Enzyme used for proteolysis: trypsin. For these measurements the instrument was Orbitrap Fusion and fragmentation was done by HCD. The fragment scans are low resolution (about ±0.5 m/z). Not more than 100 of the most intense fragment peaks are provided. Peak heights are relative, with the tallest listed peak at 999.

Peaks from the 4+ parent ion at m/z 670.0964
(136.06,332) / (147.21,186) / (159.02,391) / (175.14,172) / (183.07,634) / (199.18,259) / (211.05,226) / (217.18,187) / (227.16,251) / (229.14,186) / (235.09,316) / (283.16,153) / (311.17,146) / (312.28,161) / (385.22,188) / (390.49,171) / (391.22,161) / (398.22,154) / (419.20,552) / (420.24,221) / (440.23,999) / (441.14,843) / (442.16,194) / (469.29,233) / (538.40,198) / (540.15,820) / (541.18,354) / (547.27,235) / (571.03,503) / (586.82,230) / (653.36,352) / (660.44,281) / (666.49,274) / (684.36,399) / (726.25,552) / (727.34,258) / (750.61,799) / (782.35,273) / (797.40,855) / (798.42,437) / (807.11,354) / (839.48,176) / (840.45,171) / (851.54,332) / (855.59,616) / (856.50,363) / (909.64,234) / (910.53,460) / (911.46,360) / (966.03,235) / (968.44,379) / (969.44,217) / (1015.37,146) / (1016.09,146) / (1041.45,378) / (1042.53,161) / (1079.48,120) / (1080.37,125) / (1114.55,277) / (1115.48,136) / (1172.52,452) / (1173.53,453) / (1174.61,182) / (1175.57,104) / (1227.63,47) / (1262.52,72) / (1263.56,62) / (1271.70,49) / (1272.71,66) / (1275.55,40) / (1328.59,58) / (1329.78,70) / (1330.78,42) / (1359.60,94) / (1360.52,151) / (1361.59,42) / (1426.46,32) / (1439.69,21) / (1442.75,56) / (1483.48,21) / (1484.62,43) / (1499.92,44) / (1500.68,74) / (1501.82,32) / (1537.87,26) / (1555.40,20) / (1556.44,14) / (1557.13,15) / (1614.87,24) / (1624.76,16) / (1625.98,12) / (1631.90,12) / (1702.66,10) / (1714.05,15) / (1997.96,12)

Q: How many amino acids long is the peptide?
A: Length: 24 residues.

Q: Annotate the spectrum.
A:
175.14 → y1 +R
419.20 → y3 +PF
547.27 → y4 +K
797.40 → y6 +SY
910.53 → y7 +I
1041.45 → y8 +M
1172.52 → y9 +M
586.82 → y9(2+)
1271.70 → y10 +V
1328.59 → y11 +G
1442.75 → y12 +N
750.61 → y13(2+) +G
807.11 → y14(2+) +L
538.40 → y14(3+)
855.59 → y15(2+) +P
571.03 → y15(3+)
211.05 → b4(2+)
726.25 → b7 +YAA
839.48 → b8 +I
968.44 → b9 +E
666.49 → b13-H2O(2+)
159.02 → a2
136.06 → imm Y
727.34 → b7 isotope
798.42 → y6 isotope
969.44 → b9 isotope
1042.53 → y8 isotope

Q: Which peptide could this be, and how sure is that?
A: SVPHYAAIEPLGNGVMMISYKPFR
Estimated probability: 99%